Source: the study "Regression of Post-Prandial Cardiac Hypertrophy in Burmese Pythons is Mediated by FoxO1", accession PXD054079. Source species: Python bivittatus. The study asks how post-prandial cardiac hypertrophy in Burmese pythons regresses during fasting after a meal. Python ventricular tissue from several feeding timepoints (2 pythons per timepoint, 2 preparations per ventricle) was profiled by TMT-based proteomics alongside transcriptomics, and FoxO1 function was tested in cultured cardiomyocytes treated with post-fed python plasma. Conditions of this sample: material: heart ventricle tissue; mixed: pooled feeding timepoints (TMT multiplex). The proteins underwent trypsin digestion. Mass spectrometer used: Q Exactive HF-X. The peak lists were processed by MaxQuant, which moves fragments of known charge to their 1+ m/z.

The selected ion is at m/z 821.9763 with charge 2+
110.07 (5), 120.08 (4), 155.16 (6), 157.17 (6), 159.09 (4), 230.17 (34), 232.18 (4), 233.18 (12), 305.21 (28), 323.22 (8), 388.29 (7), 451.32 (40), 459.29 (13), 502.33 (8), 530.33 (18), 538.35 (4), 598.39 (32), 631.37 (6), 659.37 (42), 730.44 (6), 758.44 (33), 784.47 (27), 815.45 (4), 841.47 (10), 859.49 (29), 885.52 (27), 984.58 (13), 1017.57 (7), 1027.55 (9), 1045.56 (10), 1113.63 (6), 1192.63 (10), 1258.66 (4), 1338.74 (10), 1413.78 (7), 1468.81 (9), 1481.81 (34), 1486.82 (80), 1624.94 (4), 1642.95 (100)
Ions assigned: y1 at 451.32, y2 at 598.39, y3 at 784.47, y4 at 885.52, y5 at 984.58, y6 at 1113.63, b2 at 459.29, b3 at 530.33, b4 at 659.37, b5 at 758.44, b6 at 859.49, b7 at 1045.56, b8 at 1192.63, b6-H2O at 841.47, b7-H2O at 1027.55, a3 at 502.33, a4 at 631.37, a5 at 730.44, a7 at 1017.57, parent at 1642.95, immonium F at 120.08, immonium W at 159.09, tag ion at 305.21
Matches:
1. [TMTpro]-PGAEVTWFK[TMTpro]: 99%
Modified residues: a TMTpro tag on the N-terminus and a TMTpro tag on K9
Calculated monoisotopic mass: 1641.9376 Da
Precursor mass error: +0.3 ppm
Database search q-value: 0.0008
From protein: Titin (TTN, A0A9F5I8Y1)
Location: 11781-11789
Protein's organism: Python bivittatus
Observed mass: 1641.938 Da
Residues the ladder does not order: P1-G2